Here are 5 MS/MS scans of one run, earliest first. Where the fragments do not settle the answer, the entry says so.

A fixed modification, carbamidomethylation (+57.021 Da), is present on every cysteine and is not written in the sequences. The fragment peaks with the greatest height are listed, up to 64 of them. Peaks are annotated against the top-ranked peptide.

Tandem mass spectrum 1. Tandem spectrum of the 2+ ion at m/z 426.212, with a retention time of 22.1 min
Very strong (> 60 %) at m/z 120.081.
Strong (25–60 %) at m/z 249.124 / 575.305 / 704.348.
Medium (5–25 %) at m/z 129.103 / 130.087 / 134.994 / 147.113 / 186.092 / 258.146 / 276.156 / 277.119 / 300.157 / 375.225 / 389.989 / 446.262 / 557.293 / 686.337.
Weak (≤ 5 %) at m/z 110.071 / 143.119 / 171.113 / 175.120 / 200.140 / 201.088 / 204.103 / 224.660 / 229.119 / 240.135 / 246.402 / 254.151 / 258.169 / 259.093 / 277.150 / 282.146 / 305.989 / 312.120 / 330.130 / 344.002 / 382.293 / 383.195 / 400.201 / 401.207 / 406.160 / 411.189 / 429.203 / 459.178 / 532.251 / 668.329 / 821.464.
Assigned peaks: {"120.081": "F immonium", "249.124": "a2", "575.305": "y5", "704.348": "y6", "277.119": "b2", "446.262": "y4", "276.156": "y2", "258.146": "y2-18", "129.103": "y1-18", "557.293": "y5-18", "147.113": "y1", "686.337": "y6-18", "375.225": "y3", "300.157": "int EAV", "130.087": "y1-17", "312.120": "int EEA-18", "201.088": "int EA", "229.119": "int VE", "406.160": "b3", "282.146": "int EAV-18", "330.130": "int EEA", "171.113": "int AV", "143.119": "int AV-28", "259.093": "int EE"}
Proposed peptide: FEEAVEK
Certainty: favoured
Lower-ranked matches: FQ[Deamidated]EAVEK - outside chance
Observed mass: 850.409 Da

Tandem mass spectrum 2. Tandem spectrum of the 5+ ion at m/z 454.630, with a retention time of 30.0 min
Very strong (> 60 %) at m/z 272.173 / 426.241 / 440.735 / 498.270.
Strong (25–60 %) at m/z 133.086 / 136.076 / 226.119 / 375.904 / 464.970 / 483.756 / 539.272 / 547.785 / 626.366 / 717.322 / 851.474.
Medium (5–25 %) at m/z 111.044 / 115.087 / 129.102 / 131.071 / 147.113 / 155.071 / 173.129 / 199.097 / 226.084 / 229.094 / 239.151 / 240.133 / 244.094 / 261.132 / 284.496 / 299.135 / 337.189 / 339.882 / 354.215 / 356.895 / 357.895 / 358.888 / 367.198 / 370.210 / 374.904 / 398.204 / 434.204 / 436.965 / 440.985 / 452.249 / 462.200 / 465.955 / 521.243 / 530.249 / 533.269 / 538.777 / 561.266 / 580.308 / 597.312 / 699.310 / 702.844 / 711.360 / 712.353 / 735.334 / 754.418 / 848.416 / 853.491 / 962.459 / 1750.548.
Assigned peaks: {"426.241": "y7^2", "272.173": "y2", "498.270": "y4", "547.785": "y9^2", "851.474": "y7", "539.272": "y9-17^2", "136.076": "Y immonium", "226.119": "int PQ", "626.366": "y5", "483.756": "y8^2", "717.322": "b8-18", "538.777": "y9-18^2", "398.204": "b5", "229.094": "int NN", "533.269": "a6", "354.215": "int PQK", "561.266": "b6", "711.360": "y12^2", "284.496": "y7^3", "754.418": "y6", "580.308": "int PQKPE", "299.135": "int PSGG", "962.459": "b10", "735.334": "b8", "848.416": "b9", "462.200": "int PSGGY", "244.094": "int QD", "702.844": "y12-17^2", "370.210": "a5", "597.312": "y10^2", "452.249": "int KPEP"}
Proposed peptide: VPSGGYSSINNVQDPQKPEPR
Certainty: secure
Lower-ranked matches: none
Calculated mass: 2268.1135 Da; Matched intensity: 65%; Protein: Endoplasmic reticulum mannosyl-oligosaccharide 1,2-alpha-mannosidase (MAN1B1, Q9UKM7); Observed mass: 2268.114 Da

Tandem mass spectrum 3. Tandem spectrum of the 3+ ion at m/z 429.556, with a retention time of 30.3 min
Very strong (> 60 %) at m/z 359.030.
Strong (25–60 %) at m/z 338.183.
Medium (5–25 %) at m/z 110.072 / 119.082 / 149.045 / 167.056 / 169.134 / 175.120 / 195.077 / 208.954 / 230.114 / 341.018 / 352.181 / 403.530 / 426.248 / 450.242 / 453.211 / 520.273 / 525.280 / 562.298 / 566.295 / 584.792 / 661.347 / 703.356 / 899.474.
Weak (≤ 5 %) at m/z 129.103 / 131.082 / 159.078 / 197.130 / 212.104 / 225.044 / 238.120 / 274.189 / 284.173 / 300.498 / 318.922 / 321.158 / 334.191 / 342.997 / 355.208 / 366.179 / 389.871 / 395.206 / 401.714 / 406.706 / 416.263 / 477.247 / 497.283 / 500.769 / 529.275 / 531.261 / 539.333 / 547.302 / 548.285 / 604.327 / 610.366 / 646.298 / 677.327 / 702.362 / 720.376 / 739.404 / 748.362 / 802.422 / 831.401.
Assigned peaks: {"338.183": "y2", "703.356": "y5", "450.242": "y7^2", "352.181": "y5^2", "566.295": "y4", "110.072": "H immonium", "899.474": "y7", "230.114": "b2", "520.273": "y9-18^2", "562.298": "int PVHLN[Deamidated]", "584.792": "y10-17^2", "453.211": "y3", "175.120": "y1", "802.422": "y6", "366.179": "int HLN[Deamidated]", "548.285": "y4-18", "334.191": "int PVH", "401.714": "y6^2", "529.275": "y9^2", "212.104": "b2-18", "500.769": "y8^2", "321.158": "y2-17"}
Proposed peptide: TQGTPVHLN[Deamidated]YR
Certainty: secure
Lower-ranked matches: none
Calculated mass: 1285.6415 Da; Matched intensity: 42%; Protein: Endoplasmic reticulum mannosyl-oligosaccharide 1,2-alpha-mannosidase (MAN1B1, Q9UKM7); Observed mass: 1285.646 Da

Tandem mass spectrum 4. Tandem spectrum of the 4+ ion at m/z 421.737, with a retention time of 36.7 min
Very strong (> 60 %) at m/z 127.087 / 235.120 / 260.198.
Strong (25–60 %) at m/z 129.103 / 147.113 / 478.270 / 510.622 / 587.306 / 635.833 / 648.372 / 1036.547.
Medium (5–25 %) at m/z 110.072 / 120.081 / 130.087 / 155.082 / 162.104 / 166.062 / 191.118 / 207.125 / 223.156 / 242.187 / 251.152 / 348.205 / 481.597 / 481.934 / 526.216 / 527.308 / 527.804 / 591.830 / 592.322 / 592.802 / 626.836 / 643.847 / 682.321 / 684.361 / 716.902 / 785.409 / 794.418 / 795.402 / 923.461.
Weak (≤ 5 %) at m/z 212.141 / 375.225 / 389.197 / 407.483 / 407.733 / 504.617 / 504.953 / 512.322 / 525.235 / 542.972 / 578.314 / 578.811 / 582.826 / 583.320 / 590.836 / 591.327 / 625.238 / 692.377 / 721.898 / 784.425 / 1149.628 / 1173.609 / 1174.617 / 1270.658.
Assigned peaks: {"260.198": "y2", "127.087": "a2", "235.120": "int PH", "648.372": "y11^2", "510.622": "y13^3", "147.113": "y1", "129.103": "y1-18", "478.270": "y12^3", "155.082": "b2", "130.087": "y1-17", "110.072": "H immonium", "591.830": "y10^2", "716.902": "y12^2", "207.125": "int PH-28", "251.152": "int HL", "242.187": "y2-18", "223.156": "int HL-28", "527.308": "y9^2", "348.205": "int PHL", "407.733": "y14^4 isotope", "582.826": "y10-18^2", "389.197": "b4", "784.425": "y7", "525.235": "int PPSQD", "583.320": "y10-17^2", "375.225": "y3", "591.327": "b11^2", "407.483": "y14^4", "512.322": "int LQ[Deamidated]IR", "542.972": "y14^3"}
Proposed peptide: GPPHLQ[Deamidated]IRPPSQDLK
Certainty: favoured
Lower-ranked matches: GPPHLQIRPPSQ[Deamidated]DLK - outside chance
Protein: Endoplasmic reticulum mannosyl-oligosaccharide 1,2-alpha-mannosidase (MAN1B1, Q9UKM7); Observed mass: 1682.919 Da

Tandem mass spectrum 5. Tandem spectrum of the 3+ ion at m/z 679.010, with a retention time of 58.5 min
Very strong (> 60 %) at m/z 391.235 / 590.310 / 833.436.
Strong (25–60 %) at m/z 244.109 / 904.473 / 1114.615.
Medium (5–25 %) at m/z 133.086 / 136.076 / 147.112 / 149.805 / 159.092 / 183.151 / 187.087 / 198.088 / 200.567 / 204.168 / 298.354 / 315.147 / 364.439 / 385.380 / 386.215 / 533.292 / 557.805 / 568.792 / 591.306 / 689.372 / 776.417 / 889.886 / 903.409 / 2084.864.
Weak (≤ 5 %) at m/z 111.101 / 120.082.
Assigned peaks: {"590.310": "y6", "833.436": "y9", "1114.615": "y12", "904.473": "y10", "244.109": "b2", "689.372": "y7", "533.292": "y5", "315.147": "b3", "903.409": "b9-18", "776.417": "y8", "557.805": "y12^2", "159.092": "W immonium", "120.082": "F immonium"}
Proposed peptide: GWAFGSN[Deamidated]SLPIAGSVGMGVAR
Certainty: probable
Lower-ranked matches: none
Calculated mass: 2033.9993 Da; Matched intensity: 64%; Protein: Protein Smaug homolog 2 (SAMD4B, Q5PRF9); Observed mass: 2034.008 Da

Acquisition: The sample originates from Homo sapiens. Protease for the digest: trypsin. Dissociation method: HCD.